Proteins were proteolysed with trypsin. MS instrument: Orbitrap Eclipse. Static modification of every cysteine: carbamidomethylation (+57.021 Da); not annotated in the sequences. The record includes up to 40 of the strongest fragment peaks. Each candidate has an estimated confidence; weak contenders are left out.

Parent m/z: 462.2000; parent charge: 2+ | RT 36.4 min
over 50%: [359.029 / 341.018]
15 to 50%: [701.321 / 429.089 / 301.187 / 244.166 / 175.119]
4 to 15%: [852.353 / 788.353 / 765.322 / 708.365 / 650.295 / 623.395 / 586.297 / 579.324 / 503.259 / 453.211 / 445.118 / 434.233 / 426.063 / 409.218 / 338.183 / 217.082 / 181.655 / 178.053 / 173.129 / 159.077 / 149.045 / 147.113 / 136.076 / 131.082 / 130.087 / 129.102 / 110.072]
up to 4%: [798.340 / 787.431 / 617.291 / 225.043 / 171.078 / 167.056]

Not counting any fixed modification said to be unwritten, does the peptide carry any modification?
Yes, specifically oxidation on M4 and oxidation on W5.

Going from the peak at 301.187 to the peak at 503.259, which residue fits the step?
Gap of 202.072 observed, consistent with residue mass 202.074 for tryptophan (W) with oxidation.

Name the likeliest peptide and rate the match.
ASDM[Oxidation]W[Oxidation]GPK (prob. 90%)

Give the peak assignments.
y1-H2O: 129.102
y1-NH3: 130.087
a2: 131.082
y1: 147.113
b2: 159.077
y2: 244.166
y3: 301.187
y4: 503.259
y5-CH4SO: 586.297
y5: 650.295
y6-CH4SO: 701.321
y6: 765.322
y7-CH4SO: 788.353
y7: 852.353